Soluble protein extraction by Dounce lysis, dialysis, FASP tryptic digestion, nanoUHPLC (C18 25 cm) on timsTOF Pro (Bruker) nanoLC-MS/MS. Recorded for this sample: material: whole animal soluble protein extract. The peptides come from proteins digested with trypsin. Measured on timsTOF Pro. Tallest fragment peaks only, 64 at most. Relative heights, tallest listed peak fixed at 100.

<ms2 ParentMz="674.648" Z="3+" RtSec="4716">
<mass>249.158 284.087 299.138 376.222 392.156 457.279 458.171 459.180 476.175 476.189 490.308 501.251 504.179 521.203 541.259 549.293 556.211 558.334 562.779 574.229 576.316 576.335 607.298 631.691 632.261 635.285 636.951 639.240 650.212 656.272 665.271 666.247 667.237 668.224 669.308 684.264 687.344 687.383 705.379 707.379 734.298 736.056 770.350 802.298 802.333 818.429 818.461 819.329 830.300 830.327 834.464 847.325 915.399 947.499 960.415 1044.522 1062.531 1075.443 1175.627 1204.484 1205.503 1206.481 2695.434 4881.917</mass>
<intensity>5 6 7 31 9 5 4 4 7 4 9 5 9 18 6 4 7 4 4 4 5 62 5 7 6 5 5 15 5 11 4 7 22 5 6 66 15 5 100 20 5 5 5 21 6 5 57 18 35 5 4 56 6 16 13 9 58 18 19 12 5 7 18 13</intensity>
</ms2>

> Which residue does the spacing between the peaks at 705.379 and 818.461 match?
They sit 113.082 apart, and that matches leucine or isoleucine (L/I) (residue mass 113.084).

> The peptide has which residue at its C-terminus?
Residue: lysine (K).

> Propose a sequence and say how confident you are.
1. YYGGNEYIDEIESLTQK (99%)

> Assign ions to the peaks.
a2: 299.14
y3: 376.22
internal-YGGN: 392.16
y5-H2O: 558.33
y5: 576.34
a6: 656.27
b6-H2O: 666.25
b6-NH3: 667.24
b6: 684.26
y6: 705.38
y7: 818.46
a7: 819.33
b7-NH3: 830.30
b7: 847.33
y8: 947.50
b8: 960.42
y9-H2O: 1044.52
y9: 1062.53
b9: 1075.44
y10: 1175.63
b10: 1204.48

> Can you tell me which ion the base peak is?
The signal at m/z 705.379 corresponds to y6, namely the last 6 residues (ESLTQK), charge 1+.

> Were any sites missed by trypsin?
No.

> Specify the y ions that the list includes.
y3, y5, y6, y7, y8, y9 and y10.